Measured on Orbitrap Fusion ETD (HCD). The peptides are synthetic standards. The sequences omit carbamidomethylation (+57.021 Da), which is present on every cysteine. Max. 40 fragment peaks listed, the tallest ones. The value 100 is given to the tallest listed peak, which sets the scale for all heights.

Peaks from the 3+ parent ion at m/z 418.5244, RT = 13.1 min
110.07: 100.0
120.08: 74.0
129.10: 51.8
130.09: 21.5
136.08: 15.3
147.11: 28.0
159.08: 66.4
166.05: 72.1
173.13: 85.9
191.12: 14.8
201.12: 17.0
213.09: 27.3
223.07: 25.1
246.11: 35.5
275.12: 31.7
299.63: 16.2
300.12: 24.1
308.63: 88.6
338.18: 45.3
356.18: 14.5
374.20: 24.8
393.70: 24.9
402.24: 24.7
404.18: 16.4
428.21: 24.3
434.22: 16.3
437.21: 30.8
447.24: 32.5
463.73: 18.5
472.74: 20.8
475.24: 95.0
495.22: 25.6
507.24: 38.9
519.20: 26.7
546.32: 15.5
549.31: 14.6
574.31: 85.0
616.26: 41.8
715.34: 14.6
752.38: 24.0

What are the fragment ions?
166.05 [y1 +M[Oxidation]]; 223.07 [y2 +G]; 201.12 [b2 +SL]; 338.18 [b3 +H]; 475.24 [b4 +H]; 574.31 [b5 +V]; 393.70 [b7++ +PD]; 437.21 [b8++ +S]; 472.74 [b9++ +A]; 159.08 [y2-CH4SO]; 246.11 [y3-CH4SO]; 404.18 [y5-CH4SO]; 519.20 [y6-CH4SO]; 616.26 [y7-CH4SO]; 428.21 [b8-H2O++]; 463.73 [b9-H2O++]; 507.24 [b10-H2O++]; 173.13 [a2]; 447.24 [a4]; 546.32 [a5]; 213.09 [int(PD)]; 275.12 [int(HH)]; 300.12 [int(PDS)]; 374.20 [int(HHV)]; 110.07 [immonium H]

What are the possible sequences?
SLHHVPDSASGM[Oxidation] [0.99]

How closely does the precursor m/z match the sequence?
The calculated m/z is 418.5242, so the error is +0.6 ppm.

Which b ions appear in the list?
b2, b3, b4, b5, b7, b8 and b9.

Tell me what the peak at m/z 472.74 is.
The ion b9++ gives the peak at m/z 472.74; it corresponds to the first 9 residues (SLHHVPDSA), charge 2+.

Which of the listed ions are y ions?
y1 and y2.